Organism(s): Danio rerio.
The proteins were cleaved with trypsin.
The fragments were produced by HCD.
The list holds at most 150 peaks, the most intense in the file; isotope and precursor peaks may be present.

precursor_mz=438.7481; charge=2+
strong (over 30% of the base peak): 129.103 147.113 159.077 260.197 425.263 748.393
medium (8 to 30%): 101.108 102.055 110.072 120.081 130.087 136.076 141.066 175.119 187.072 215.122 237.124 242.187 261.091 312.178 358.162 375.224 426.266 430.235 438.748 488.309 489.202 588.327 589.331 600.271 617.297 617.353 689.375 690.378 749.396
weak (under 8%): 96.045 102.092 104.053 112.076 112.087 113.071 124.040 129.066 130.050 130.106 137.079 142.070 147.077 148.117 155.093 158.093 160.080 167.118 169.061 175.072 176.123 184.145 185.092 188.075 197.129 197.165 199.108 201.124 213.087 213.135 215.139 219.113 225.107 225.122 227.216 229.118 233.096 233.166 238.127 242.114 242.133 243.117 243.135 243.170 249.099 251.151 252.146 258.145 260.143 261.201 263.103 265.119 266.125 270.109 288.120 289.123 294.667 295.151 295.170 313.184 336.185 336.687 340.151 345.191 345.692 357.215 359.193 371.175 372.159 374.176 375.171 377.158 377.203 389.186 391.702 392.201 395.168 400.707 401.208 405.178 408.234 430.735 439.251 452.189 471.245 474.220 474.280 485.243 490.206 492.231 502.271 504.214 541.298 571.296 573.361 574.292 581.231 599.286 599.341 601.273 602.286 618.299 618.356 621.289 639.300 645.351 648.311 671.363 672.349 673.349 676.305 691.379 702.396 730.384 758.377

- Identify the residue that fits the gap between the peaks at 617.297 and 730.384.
  The difference is 113.087, which corresponds to leucine or isoleucine (L/I), residue mass 113.084.

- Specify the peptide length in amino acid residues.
  It has 7 residues.

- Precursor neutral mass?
  The calculation (m/z − 1.00728) × 2 returns 875.482 Da.

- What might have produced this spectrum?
  KMELDLK
Conf.: 99%

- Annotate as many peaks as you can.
  101.108 = a1 | 102.055 = imm(E) | 104.053 = imm(M) | 129.103 = y1-H2O | 130.087 = y1-NH3 | 130.106 = y1-H2O+i | 147.113 = y1 | 148.117 = y1+i | 242.133 = b2-H2O | 242.187 = y2-H2O | 243.117 = b2-NH3 | 243.170 = y2-NH3 | 260.143 = b2 | 260.197 = y2 | 261.201 = y2+i | 340.151 = internal ELD-H2O | 357.215 = y3-H2O | 358.162 = internal ELD | 371.175 = b3-H2O | 372.159 = b3-NH3 | 374.176 = internal MEL | 375.224 = y3 | 389.186 = b3 | 430.235 = precursor-NH3^2 | 430.735 = precursor-NH3^2+i | 438.748 = precursor^2 | 439.251 = precursor^2+i | 471.245 = internal ELDL | 485.243 = b4-NH3 | 488.309 = y4 | 489.202 = internal MELD | 490.206 = internal MELD+i | 502.271 = b4 | 599.286 = b5-H2O | 599.341 = y5-H2O | 600.271 = b5-NH3 | 601.273 = b5-NH3+i | 617.297 = b5 | 617.353 = y5 | 618.299 = b5+i | 618.356 = y5+i | 730.384 = b6 | 748.393 = y6 | 749.396 = y6+i

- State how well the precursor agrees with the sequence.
  The m/z should be 438.7466 in theory, so the error is +3.4 ppm.